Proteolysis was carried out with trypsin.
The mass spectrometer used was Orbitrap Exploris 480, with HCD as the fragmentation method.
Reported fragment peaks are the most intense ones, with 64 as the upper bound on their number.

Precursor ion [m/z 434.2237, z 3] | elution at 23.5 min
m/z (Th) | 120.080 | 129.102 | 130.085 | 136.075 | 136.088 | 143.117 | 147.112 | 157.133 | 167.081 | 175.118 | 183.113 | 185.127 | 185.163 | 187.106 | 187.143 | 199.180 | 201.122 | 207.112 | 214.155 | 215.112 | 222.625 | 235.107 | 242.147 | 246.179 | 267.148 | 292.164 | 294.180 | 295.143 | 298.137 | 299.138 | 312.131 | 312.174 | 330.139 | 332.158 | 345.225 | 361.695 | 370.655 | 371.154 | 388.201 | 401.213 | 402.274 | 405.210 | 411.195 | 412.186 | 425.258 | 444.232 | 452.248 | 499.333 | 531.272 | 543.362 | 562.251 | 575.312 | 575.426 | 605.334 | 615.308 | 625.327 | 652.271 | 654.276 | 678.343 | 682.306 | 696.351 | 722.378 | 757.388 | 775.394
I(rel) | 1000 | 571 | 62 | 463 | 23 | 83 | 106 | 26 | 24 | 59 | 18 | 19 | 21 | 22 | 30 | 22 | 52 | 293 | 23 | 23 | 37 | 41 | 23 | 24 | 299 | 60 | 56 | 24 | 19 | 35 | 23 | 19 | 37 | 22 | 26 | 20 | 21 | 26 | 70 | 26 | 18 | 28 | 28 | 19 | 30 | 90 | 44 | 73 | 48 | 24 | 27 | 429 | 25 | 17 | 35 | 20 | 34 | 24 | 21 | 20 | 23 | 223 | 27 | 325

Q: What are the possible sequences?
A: AYYKPFSPAEK, probability 99%

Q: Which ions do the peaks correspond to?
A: {"120.080": "Imm-F", "129.102": "y1-H2O", "136.075": "Imm-Y", "775.394": "y7", "207.112": "a2", "147.112": "y1", "388.201": "y7^2", "130.085": "y1-NH3", "292.164": "internal YK", "531.272": "y5", "452.248": "y8^2", "235.107": "b2", "222.625": "y4^2", "615.308": "y10^2", "757.388": "y7-H2O", "332.158": "internal PFS", "678.343": "y6", "298.137": "internal PAE"}